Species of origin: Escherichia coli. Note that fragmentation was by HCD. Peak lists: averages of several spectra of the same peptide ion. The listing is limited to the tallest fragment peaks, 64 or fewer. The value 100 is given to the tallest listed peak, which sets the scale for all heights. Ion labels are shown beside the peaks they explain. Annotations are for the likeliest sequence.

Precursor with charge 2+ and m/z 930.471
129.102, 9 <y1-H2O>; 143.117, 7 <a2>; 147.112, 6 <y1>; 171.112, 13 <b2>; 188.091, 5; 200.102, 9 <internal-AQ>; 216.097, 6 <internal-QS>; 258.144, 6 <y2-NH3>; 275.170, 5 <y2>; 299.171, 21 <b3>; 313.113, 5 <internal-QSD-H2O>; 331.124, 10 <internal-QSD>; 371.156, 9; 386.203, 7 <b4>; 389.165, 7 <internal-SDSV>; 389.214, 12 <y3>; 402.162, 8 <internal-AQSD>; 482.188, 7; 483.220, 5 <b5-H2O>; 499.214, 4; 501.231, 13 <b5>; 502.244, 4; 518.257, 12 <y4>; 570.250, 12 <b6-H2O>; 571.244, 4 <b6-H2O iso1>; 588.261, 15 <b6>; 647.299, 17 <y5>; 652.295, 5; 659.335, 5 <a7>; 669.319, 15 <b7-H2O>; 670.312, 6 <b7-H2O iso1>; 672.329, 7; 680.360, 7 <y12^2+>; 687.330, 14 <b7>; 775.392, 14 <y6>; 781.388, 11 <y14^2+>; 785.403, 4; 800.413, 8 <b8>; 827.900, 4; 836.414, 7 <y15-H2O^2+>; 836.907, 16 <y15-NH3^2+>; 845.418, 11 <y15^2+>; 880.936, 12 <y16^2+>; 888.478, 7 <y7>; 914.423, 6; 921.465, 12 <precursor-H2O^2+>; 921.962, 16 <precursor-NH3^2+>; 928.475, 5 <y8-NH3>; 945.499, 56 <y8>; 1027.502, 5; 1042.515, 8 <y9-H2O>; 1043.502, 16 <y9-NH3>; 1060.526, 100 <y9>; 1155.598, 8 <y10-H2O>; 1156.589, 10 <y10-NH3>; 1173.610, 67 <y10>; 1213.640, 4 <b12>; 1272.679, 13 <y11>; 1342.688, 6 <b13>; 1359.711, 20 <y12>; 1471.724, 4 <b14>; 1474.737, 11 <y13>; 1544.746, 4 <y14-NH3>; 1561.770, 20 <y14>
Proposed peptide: VAQSDSVIN(deam)GLKEENQK
Estimated confidence: 99%
Alternative assignments: none
Modified residues: deamidation on N9
Formula: C77H130N22O31
Calculated monoisotopic mass: 1858.9272 Da
Explained intensity: 92%
Cleavages seen: 16 of 16
Species: Escherichia coli